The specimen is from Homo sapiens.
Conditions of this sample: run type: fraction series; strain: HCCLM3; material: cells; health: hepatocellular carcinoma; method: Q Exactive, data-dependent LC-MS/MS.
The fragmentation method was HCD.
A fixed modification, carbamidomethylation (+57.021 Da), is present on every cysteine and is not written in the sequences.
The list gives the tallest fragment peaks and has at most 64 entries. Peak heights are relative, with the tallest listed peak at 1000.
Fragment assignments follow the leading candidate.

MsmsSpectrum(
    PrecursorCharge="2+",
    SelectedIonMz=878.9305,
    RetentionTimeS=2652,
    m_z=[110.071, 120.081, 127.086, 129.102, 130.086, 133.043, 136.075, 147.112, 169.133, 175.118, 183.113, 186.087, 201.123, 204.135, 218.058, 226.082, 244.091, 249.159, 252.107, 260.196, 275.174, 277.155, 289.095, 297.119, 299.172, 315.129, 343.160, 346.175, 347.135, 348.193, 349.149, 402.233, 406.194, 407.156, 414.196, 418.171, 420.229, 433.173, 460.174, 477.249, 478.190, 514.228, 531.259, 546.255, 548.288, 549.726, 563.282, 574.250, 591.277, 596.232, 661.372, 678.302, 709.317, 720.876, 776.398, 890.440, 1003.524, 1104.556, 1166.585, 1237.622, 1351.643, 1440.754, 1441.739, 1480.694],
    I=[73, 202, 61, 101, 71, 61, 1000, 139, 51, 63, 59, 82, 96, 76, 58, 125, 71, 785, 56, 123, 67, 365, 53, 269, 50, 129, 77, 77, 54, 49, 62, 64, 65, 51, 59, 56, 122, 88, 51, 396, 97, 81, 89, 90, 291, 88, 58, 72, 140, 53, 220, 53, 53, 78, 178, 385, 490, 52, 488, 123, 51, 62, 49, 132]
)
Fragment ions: y1 at 147.112, y2 at 260.196, y3 at 420.229, y4 at 477.249, y5 at 548.288, y6 at 661.372, y7 at 776.398, y8 at 890.440, y9 at 1003.524, y10 at 1166.585, y11 at 1237.622, b3 at 406.194, b5 at 591.277, y1-18 at 129.102, y1-17 at 130.086, y5-17 at 531.259, b5-17 at 574.250, a5 at 563.282, internal-NA at 186.087, internal-GC at 218.058, internal-YL-28 at 249.159, internal-YL at 277.155, internal-AGC at 289.095, internal-LND at 343.160, internal-AYL at 348.193, internal-NAY at 349.149, internal-NDLA at 414.196, immonium C(cam) at 133.043, immonium Y at 136.075
Peptide matches:
* [Acetyl]-LYSNAYLNDLAGCIK | 99%
Modified residues: acetylation on the N-terminus
Calculated monoisotopic mass: 1755.8502 Da
Precursor mass error: -2.1 ppm
Share of listed intensity explained: 69%
Bonds covered: 12 of 14
Source protein: Aldehyde dehydrogenase 1A1 (ALDH1A1, P00352)
Protein positions: 114-128
Precursor neutral mass: 1755.846 Da